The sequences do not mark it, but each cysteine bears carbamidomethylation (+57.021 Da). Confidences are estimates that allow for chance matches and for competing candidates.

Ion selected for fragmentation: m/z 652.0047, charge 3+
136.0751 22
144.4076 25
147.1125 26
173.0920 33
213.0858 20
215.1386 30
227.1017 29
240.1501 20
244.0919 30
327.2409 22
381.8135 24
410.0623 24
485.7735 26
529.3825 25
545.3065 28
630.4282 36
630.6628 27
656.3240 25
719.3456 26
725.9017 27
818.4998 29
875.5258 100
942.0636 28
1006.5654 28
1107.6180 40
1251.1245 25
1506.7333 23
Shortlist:
#1 GGEM[Oxidation]IETLTMGSTTLIRK	almost certain
Precursor mass error: +0.6 ppm
Share of listed intensity explained: 50%
Protein match: Fatty acid-binding protein, liver-type (Q4QY75)
Observed mass: 1952.992 Da
Assignments: 147.1125 -> y(1); 529.3825 -> y(4); 630.4282 -> y(5); 818.4998 -> y(7); 875.5258 -> y(8); 1006.5654 -> y(9); 1107.6180 -> y(10); 725.9017 -> y(13)++; 244.0919 -> b(3); 545.3065 -> y(10)-H2O++; 215.1386 -> internal TL

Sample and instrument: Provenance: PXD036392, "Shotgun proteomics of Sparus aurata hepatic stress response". Biological source: Sparus aurata. For digestion, trypsin was used. Source instrument: Q Exactive.